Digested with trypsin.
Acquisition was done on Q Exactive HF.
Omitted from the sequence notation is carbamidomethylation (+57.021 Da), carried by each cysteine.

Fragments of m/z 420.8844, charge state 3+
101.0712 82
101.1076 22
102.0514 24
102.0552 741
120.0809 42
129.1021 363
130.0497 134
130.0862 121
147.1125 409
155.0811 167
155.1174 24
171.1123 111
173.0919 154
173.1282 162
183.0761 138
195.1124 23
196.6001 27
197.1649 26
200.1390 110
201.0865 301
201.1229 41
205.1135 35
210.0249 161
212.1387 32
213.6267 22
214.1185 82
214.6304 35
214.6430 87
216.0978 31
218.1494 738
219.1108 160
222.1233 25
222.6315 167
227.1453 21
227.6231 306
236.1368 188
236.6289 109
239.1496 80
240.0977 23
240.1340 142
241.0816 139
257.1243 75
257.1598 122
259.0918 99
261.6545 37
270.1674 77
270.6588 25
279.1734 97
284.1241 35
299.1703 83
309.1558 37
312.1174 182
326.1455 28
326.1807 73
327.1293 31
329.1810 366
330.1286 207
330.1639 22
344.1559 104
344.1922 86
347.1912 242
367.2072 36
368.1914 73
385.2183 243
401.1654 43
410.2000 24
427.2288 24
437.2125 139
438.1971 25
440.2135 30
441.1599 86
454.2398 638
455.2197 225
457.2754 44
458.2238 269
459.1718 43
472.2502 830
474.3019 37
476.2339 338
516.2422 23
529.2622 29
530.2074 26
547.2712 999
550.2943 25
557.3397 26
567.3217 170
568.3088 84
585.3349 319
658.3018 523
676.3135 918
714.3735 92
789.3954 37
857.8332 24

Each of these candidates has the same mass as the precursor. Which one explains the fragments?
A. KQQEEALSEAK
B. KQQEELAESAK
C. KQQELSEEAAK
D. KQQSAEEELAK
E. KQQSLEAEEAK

E: KQQSLEAEEAK.

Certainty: 99%
Annotation: 147.1125 -> y1+, 218.1494 -> y2+, 347.1912 -> y3+, 476.2339 -> y4+, 547.2712 -> y5+, 676.3135 -> y6+, 789.3954 -> y7+, 257.1598 -> b2+, 385.2183 -> b3+, 472.2502 -> b4+, 236.6289 -> b4++, 585.3349 -> b5+, 714.3735 -> b6+, 129.1021 -> y1-H2O+, 130.0862 -> y1-NH3+, 200.1390 -> y2-H2O+, 201.1229 -> y2-NH3+, 329.1810 -> y3-H2O+, 330.1639 -> y3-NH3+, 458.2238 -> y4-H2O+, 529.2622 -> y5-H2O+, 658.3018 -> y6-H2O+, 239.1496 -> b2-H2O+, 240.1340 -> b2-NH3+, 120.0809 -> b2-H2O++, 367.2072 -> b3-H2O+, 368.1914 -> b3-NH3+, 454.2398 -> b4-H2O+, 455.2197 -> b4-NH3+, 227.6231 -> b4-H2O++, 567.3217 -> b5-H2O+, 568.3088 -> b5-NH3+, 101.1076 -> a1+, 557.3397 -> a5+, 173.0919 -> internal-EA-CO, 183.0761 -> internal-EA-H2O, 201.0865 -> internal-EA, 216.0978 -> internal-QS, 241.0816 -> internal-EE-H2O, 257.1243 -> internal-QQ, 259.0918 -> internal-EE, 312.1174 -> internal-EAE-H2O, 326.1455 -> internal-QQS-H2O, 330.1286 -> internal-EAE, 344.1559 -> internal-QQS, 401.1654 -> internal-AEEA, 459.1718 -> internal-EAEE, 101.0712 -> immonium Q, 102.0552 -> immonium E